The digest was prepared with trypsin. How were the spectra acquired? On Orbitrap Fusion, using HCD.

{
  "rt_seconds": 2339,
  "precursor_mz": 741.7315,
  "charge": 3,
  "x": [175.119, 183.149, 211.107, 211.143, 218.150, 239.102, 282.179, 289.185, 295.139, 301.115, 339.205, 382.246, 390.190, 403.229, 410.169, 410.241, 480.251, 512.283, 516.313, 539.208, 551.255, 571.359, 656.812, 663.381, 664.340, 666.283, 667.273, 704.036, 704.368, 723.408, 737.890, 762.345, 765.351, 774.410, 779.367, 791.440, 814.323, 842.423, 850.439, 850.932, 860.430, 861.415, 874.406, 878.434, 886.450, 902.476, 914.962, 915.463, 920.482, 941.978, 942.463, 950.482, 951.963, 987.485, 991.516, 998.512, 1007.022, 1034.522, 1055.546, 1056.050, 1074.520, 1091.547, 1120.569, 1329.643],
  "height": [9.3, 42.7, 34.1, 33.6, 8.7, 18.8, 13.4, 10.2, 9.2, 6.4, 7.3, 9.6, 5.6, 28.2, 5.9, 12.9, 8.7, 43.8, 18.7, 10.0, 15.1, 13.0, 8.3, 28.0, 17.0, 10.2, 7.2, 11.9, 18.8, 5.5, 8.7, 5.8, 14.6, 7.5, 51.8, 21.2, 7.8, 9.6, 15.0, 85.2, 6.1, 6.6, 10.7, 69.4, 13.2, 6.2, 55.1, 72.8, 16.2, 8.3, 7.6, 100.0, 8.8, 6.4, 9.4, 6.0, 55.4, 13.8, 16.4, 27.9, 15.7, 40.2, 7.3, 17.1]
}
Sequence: IPLAGAPEIGNRFQHGYNLR
How sure: fairly confident, 90%
Modifications: none | Chemical formula: C100H155N31O27 | Monoisotopic mass: 2222.1709 Da | Precursor error: +0.8 ppm | Cleavages seen: 9 of 19 | Precursor neutral mass: 2222.173 Da | Residues whose order the peaks leave open: P7-E8, I9-R12, F13-L19
Peak annotations: y1 175.12; a2 183.15; b2 211.14; int. PLA 282.18; int. PLAGA 410.24; y19^3 704.04; y19^3 isotope 704.37; y12^2 737.89; y14-17^2 842.42; y14^2 850.93; y15^2 886.45; y16^2 914.96; y16^2 isotope 915.46; y17^2 950.48; y18-17^2 998.51; y18^2 1007.02; y8 1034.52; y19^2 1055.55; y19^2 isotope 1056.05